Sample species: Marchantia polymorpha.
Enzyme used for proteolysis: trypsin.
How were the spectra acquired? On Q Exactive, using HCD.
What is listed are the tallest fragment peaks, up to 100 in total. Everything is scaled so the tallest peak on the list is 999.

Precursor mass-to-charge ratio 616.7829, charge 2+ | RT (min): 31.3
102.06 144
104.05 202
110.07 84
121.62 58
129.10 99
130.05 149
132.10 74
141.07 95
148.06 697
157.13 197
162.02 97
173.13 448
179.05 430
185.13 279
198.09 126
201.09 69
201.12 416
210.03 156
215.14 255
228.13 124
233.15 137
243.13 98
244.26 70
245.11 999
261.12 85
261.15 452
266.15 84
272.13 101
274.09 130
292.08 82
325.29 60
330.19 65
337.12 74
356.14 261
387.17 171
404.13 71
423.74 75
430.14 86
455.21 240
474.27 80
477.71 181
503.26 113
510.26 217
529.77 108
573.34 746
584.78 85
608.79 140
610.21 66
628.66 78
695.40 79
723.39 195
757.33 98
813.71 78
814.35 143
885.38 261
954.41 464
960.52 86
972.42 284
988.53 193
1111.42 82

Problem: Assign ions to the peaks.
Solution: y1 at 148.06, y2 at 261.15, b3 at 356.14, b4 at 455.21, b8 at 757.33, b9 at 814.35, b10 at 885.38, b11 at 972.42, y1-H2O at 130.05, y2-H2O at 243.13, b11-H2O at 954.41, b11-H2O²⁺ at 477.71, imm E at 102.06, imm M at 104.05, imm H at 110.07

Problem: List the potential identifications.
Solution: {"MSHVSTGGGASLE": 0.99}

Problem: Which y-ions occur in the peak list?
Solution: y1 and y2.